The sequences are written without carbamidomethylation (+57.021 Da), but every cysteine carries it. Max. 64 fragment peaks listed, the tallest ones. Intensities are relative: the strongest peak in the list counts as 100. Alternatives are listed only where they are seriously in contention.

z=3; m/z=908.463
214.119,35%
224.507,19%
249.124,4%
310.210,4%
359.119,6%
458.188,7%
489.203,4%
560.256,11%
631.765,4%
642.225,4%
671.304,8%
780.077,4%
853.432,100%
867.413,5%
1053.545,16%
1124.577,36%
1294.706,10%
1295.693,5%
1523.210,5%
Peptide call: VNVDENPVISNTFGIASIPTMMVFK
Posterior probability: 90%
Elemental formula: C122H195N29O37S2; Share of listed intensity explained: 84%; Cleavages seen: 7 of 24; From protein: Putative thioredoxin (Modular protein) (NVIE_024000, A0A060HT50); Location: 167-191; Stretches of unproven order: V1-N2, V3-N6, P7-V8, I9-F13, G14-I15, S17-I18, P19-K25
Fragment annotation: 853.432 [y7+], 1053.545 [y9+], 1124.577 [y10+], 1294.706 [y12+], 214.119 [b2+], 671.304 [b6+], 867.413 [b8+], 249.124 [int TF], 310.210 [int PVI], 359.119 [int DEN], 458.188 [int NVDE], 560.256 [int PTMMV]

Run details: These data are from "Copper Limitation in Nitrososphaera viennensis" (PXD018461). Biological source: Nitrososphaera viennensis EN76. The digesting enzyme was trypsin. Run on Q Exactive Plus. Fragments with a clear isotope pattern were recalculated as singly charged ions.